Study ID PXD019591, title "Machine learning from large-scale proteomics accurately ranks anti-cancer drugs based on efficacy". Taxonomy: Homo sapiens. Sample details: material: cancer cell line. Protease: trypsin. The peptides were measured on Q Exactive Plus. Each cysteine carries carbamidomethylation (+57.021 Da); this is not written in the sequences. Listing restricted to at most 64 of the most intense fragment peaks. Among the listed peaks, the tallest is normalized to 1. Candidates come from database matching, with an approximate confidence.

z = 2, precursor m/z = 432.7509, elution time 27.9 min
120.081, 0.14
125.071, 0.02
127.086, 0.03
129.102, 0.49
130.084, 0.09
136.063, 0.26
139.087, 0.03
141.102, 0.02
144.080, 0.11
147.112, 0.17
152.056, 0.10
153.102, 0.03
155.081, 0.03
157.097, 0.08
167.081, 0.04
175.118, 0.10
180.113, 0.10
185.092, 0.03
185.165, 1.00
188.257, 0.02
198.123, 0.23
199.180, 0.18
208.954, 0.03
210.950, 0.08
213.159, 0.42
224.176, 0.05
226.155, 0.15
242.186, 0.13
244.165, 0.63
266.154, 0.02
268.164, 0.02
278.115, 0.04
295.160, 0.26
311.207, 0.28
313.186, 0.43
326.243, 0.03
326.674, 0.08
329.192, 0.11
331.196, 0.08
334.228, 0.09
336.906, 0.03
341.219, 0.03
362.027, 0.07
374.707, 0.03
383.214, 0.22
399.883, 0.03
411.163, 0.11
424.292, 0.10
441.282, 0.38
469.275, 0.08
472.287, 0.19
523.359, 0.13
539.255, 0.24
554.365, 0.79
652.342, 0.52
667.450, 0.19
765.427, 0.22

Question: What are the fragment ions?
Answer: 147.112 [y1 +K], 244.165 [y2 +P], 411.163 [y3 +S[+79.9663]], 539.255 [y4 +K], 652.342 [y5 +I], 326.674 [y5++], 765.427 [y6 +L], 383.214 [y6++], 213.159 [b2 +VL], 326.243 [b3 +I], 129.102 [y1-H2O], 130.084 [y1-NH3], 226.155 [y2-H2O], 313.186 [y3-H3PO4], 441.282 [y4-H3PO4], 554.365 [y5-H3PO4], 667.450 [y6-H3PO4], 334.228 [y6-H3PO4++], 374.707 [y6-NH3++], 523.359 [b5-H3PO4], 185.165 [a2], 242.186 [int IK]

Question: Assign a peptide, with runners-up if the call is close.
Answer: VLIKS[+79.9663]PK
Probability: 0.99

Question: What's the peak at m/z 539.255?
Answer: m/z 539.255 is y4: the last 4 residues (KSPK), charge 1+.